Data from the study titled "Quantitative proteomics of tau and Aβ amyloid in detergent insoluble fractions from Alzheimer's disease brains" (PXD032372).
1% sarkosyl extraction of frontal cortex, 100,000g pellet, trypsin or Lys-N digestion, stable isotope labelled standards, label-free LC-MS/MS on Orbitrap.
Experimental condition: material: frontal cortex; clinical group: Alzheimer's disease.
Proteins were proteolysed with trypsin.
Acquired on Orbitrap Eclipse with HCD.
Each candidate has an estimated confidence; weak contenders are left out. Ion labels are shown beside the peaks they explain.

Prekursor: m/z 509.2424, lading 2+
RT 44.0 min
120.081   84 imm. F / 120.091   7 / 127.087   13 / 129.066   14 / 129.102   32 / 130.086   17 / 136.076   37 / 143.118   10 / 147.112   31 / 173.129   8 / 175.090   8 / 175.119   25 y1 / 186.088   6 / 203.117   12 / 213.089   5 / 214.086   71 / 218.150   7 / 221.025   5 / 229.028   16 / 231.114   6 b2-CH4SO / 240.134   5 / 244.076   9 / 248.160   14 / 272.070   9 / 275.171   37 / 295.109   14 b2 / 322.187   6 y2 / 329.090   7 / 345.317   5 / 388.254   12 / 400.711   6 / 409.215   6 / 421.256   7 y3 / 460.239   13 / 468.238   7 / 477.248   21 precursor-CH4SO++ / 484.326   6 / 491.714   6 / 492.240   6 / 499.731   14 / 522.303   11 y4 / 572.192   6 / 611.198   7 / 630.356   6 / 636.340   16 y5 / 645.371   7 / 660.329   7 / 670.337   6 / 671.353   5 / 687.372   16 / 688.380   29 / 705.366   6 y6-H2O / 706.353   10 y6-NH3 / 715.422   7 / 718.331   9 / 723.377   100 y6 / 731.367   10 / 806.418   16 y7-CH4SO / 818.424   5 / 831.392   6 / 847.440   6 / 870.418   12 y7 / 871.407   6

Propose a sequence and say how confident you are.
FM(ox)SNTVFR
Posterior probability: 0.99